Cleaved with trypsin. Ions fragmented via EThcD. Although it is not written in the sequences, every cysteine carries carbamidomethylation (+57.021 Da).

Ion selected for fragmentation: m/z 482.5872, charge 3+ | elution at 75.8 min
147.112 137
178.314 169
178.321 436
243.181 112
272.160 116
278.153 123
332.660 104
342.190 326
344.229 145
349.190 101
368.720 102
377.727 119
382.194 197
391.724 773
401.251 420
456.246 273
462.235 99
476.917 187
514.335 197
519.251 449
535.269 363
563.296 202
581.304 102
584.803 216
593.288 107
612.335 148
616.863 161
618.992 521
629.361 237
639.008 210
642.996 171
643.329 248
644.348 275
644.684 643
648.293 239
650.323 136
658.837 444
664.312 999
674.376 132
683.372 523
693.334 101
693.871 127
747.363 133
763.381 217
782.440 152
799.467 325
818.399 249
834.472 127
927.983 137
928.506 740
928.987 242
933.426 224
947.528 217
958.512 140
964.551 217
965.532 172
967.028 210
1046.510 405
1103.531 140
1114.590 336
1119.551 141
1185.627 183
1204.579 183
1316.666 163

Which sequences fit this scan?
KPTGLDAVEWAMK - secure

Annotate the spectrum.
y1 at 147.112, c2 at 243.181, int(TGL) at 272.160, y2 at 278.153, y5²⁺ at 332.660, b7²⁺ at 342.190, c3 at 344.229, y3 at 349.190, y6²⁺ at 382.194, b8²⁺ at 391.724, c4 at 401.251, b9²⁺ at 456.246, c5 at 514.335, z4 at 519.251, y4 at 535.269, b11²⁺ at 584.803, b6 at 612.335, c6 at 629.361, z5 at 648.293, b12²⁺ at 650.323, c12²⁺ at 658.837, y5 at 664.312, b7 at 683.372, z6 at 747.363, y6 at 763.381, b8 at 782.440, c8 at 799.467, z7 at 818.399, c9 at 928.506, z8 at 933.426, z9 at 1046.510, z10 at 1103.531, c10 at 1114.590, y10 at 1119.551, c11 at 1185.627, z11 at 1204.579, c12 at 1316.666

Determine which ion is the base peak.
The annotation at m/z 664.312 is y5, which stands for the last 5 residues (EWAMK), charge 1+.

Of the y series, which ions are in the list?
y1, y2, y3, y4, y5, y6 and y10.